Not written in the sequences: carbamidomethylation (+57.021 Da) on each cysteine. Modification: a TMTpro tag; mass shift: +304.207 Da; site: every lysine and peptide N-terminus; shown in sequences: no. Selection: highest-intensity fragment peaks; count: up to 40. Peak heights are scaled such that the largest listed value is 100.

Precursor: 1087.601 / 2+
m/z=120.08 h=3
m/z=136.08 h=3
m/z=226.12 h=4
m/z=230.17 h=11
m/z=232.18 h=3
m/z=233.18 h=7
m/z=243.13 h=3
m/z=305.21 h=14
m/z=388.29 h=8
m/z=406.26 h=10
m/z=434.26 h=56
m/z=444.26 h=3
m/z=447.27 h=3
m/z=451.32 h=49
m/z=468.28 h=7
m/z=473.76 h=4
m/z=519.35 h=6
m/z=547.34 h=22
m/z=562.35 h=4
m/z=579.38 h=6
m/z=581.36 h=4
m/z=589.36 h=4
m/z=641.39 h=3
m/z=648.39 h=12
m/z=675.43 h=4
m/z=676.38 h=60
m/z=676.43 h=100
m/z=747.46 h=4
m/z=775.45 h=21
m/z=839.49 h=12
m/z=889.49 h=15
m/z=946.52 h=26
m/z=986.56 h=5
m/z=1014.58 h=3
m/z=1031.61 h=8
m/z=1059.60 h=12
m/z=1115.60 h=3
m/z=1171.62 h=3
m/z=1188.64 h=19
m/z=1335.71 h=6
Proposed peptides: {"ELEVNGIEFYPQK": "99%"}
Bond coverage: 12 of 12
Observed mass: 2173.187 Da
Order not shown by the fragments: none
Annotation:
120.08  imm. F
136.08  imm. Y
226.12  int. PQ
243.13  int. LE
305.21  intact tag
406.26  a1
434.26  b1
451.32  y1
519.35  a2
547.34  b2
562.35  y2-NH3
579.38  y2
648.39  a3
676.38  b3
676.43  y3
747.46  a4
775.45  b4
839.49  y4
889.49  b5
946.52  b6
986.56  y5
1031.61  a7
1059.60  b7
1115.60  y6
1171.62  b8-NH3
1188.64  b8
1335.71  b9

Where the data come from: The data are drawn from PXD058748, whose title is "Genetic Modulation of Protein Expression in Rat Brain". Derived from Rattus norvegicus. The sample: material: whole brain. Digestion enzyme: trypsin. Setup: Orbitrap Fusion, HCD.